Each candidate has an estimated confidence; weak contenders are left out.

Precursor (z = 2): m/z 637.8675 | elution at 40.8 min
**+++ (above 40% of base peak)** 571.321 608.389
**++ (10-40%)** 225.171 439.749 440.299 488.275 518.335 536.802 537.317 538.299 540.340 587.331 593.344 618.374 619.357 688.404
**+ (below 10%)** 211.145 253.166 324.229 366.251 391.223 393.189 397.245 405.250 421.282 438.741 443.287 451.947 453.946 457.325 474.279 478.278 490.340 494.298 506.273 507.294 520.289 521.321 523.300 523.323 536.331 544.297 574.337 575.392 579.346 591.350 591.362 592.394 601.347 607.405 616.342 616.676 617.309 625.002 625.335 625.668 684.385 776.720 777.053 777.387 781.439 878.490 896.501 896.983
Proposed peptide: YPARVPPPPPIA - near certain
Modifications: none; Calculated monoisotopic mass: 1273.7183 Da; Mass error: +1.7 ppm; Explained intensity: 27%; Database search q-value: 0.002; Neutral mass: 1273.720 Da; Order not shown by the fragments: Y1-V5
Peak labels: 618.374 internal-PARVPP | 587.331 b5 | 593.344 b11++ | 488.275 b9++ | 688.404 y7 | 536.802 b10++ | 439.749 b8++ | 878.490 b8 | 494.298 y5 | 405.250 internal-PPPI | 397.245 y4 | 781.439 b7 | 684.385 b6 | 521.321 internal-PARVP | 391.223 b7++ | 591.350 y6

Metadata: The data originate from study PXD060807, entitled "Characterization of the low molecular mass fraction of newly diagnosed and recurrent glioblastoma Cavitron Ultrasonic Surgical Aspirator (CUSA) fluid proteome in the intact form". The sample comes from Homo sapiens. Experimental condition: material: CUSA fluid from 5-ALA positive periphery; clinical group: newly diagnosed glioblastoma; extract: <10 kDa filtrate, intact peptides (FASP); pooling: pooled across patients. Data were acquired on peptides that had not been treated with a protease. What were the spectra measured on? LTQ Orbitrap Elite.